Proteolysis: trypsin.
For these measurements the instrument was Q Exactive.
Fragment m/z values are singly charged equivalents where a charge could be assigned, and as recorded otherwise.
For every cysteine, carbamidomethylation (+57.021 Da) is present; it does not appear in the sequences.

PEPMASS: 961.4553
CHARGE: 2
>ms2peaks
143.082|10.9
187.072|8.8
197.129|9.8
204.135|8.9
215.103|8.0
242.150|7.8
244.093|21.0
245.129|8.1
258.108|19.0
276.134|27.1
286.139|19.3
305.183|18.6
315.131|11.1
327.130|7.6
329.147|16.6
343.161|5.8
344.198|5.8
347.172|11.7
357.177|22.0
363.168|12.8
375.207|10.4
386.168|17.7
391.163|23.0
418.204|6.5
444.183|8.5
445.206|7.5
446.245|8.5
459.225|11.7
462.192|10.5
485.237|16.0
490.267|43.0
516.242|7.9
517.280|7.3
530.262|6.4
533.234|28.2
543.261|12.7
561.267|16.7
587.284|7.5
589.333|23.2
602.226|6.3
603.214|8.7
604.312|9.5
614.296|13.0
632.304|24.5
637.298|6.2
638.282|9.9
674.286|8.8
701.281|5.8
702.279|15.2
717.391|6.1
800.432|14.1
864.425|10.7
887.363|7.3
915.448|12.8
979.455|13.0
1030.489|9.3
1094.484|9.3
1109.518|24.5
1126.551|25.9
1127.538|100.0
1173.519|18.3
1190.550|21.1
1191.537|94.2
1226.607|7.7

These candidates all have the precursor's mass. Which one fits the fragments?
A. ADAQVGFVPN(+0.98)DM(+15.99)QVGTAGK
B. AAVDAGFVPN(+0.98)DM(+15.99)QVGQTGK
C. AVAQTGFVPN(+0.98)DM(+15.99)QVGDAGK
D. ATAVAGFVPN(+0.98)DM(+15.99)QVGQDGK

Option: B; peptide: AAVDAGFVPN(+0.98)DM(+15.99)QVGQTGK. Series b and y, matched ions: 5 for A, 14 for B, 2 for C and 3 for D.

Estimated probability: 0.98
Labelled peaks: 143.08 b2 | 204.14 y2 | 242.15 b3 | 244.09 int. DAG | 276.13 int. AGF | 286.14 int. AVD | 305.18 y3 | 343.16 int. VDAG | 344.20 int. FVP | 357.18 b4 | 391.16 int. DAGF | 459.23 int. FVPN(+0.98) | 485.24 b6 | 490.27 y5 | 589.33 y6 | 604.31 a7 | 614.30 b7-H2O | 632.30 b7 | 637.30 y12-NH3²⁺ | 702.28 int. PN(+0.98)DM(+15.99)QV | 717.39 y7 | 800.43 y8-CH4SO | 864.43 y8 | 979.46 y9 | 1030.49 y10-CH4SO | 1094.48 y10 | 1127.54 y11-CH4SO | 1173.52 y11-H2O | 1191.54 y11 | 1226.61 y12-CH4SO